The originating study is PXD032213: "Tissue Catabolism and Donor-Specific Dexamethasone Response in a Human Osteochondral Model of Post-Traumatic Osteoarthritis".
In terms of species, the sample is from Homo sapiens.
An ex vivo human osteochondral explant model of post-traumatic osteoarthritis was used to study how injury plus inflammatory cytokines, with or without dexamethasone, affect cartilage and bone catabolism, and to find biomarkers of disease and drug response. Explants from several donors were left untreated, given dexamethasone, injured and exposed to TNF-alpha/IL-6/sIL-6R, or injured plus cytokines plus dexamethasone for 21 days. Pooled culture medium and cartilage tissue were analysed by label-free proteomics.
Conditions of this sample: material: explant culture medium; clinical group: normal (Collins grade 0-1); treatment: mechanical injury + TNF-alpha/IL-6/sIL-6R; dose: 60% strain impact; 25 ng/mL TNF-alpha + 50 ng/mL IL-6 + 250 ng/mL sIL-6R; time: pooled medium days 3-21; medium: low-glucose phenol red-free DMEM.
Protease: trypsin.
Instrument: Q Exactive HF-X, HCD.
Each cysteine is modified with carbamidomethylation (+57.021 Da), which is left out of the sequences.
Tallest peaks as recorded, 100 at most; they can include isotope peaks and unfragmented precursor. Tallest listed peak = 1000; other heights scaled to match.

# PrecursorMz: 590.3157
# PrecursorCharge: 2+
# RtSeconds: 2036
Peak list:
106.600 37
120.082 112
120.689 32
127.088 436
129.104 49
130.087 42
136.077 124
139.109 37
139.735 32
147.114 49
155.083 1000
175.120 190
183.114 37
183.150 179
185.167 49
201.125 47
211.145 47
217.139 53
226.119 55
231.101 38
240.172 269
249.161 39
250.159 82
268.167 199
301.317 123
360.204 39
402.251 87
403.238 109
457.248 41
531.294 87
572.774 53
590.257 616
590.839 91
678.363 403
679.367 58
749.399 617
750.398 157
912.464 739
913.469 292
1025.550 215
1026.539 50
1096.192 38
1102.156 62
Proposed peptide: GPIYAFENLR
Confidence in the match: 0.99
Elemental formula: C55H82N14O15
Calculated mass: 1178.6084 Da
Error: +7.1 ppm
Intensity explained: 74%
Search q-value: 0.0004
Protein match: Cartilage intermediate layer protein 1 (CILP, O75339)
Protein's organism: Homo sapiens
Specificity: one end was not made by the enzyme
Order taken from the database: G1-P2, N8-L9
Peak identities: 120.082 = immonium F; 127.088 = a2; 136.077 = immonium Y; 155.083 = b2; 175.120 = y1; 183.150 = internal-PI-CO; 211.145 = internal-PI; 240.172 = a3; 250.159 = b3-H2O; 268.167 = b3; 402.251 = y3; 531.294 = y4; 678.363 = y5; 679.367 = y5 iso1; 749.399 = y6; 750.398 = y6 iso1; 912.464 = y7; 913.469 = y7 iso1; 1025.550 = y8